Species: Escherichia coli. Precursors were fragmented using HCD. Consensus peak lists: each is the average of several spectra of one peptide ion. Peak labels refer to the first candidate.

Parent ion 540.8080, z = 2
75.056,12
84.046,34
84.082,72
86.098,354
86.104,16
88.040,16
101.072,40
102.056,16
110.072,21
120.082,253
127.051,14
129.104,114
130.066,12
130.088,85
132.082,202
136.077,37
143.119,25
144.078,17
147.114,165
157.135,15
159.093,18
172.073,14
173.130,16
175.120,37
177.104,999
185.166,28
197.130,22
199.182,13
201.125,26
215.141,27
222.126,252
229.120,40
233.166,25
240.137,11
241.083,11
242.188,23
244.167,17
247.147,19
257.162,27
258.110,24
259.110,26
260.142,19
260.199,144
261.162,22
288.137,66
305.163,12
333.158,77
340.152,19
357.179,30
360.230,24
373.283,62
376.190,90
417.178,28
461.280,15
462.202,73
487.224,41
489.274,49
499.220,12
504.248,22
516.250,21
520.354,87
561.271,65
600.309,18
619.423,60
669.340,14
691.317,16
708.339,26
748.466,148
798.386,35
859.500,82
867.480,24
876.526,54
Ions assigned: y_1+ 147.114 | y_2+ 260.199 | y_3+ 373.283 | y_4+ 520.354 | y_5+ 619.423 | y_6+ 748.466 | y_7+ 876.526 | b_2+ 333.158 | b_3+ 462.202 | b_4+ 561.271 | b_5+ 708.339 | y_1-H2O+ 129.104 | y_1-NH3+ 130.088 | y_2-H2O+ 242.188 | y_7-NH3+ 859.500 | b_5-NH3+ 691.317 | a_1+ 177.104 | a_2+ 305.163 | int. EV-CO 201.125 | int. EV 229.120 | int. FI-CO 233.166 | int. VF 247.147 | int. QE 258.110 | int. FI 261.162 | int. QEV 357.179 | int. VFI 360.230 | int. EVF 376.190 | int. EVFI 489.274 | int. QEVF 504.248 | imm E-H2O 84.046 | imm K-NH3 84.082 | imm L/I 86.098 | imm Q 101.072 | imm E 102.056 | imm F 120.082
Peptide call: [Carbamidomethyl]-FQEVFILK [secure, 99%]
Modifications: carbamidomethylation on the N-terminus; Elemental formula: C53H81N11O13; Protein's organism: Escherichia coli